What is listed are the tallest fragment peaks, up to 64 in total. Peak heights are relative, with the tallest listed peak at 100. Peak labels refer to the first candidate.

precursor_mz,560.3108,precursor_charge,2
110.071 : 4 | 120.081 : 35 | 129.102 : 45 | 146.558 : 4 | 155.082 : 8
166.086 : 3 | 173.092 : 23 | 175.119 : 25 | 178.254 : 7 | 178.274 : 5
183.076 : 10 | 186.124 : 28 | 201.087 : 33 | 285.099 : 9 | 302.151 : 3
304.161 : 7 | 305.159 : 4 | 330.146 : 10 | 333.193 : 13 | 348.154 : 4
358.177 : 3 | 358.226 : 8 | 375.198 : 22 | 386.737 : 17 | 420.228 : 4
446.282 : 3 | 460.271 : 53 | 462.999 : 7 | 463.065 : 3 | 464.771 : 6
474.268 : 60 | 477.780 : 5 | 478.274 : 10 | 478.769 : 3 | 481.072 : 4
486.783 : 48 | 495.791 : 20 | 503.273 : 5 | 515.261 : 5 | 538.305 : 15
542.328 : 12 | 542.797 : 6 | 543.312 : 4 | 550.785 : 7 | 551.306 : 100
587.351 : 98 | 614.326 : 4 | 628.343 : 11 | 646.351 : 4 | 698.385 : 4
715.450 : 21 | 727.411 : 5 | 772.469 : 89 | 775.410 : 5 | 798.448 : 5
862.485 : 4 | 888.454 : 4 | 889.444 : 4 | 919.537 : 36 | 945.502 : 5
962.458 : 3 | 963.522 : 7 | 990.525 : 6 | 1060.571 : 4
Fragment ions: imm. F 120.081 | a2 173.092 | y1 175.119 | b2-H2O 183.076 | int. GK 186.124 | b2 201.087 | y2 304.161 | b3-H2O 330.146 | int. FGK 333.193 | b3 348.154 | y3-NH3 358.177 | y6++ 358.226 | y3 375.198 | y7++ 386.737 | y8++ 460.271 | y4 474.268 | y9-H2O++ 486.783 | y9++ 495.791 | b5-H2O 515.261 | p-H2O++ 551.306 | y5 587.351 | b6-H2O 628.343 | b6 646.351 | y6 715.450 | b7-H2O 727.411 | y7 772.469 | b8-H2O 798.448 | y8 919.537 | b9 945.502
Matches:
1. EAFGKIVAER: near certain
PTMs: none; Monoisotopic mass: 1118.6084 Da; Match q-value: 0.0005; Measured neutral mass: 1118.607 Da; Stretches of unproven order: none

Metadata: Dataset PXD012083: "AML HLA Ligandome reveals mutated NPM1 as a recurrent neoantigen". Sample: Homo sapiens. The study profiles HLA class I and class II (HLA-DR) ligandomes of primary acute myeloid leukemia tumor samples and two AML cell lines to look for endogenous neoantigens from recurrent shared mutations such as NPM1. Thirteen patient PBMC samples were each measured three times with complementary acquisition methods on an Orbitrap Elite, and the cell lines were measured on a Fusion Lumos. Sample conditions: clinical group: acute myeloid leukemia; extract: HLA-bound peptides (immunoprecipitation). The peptides were not produced by a protease digestion step. Fragmented using HCD.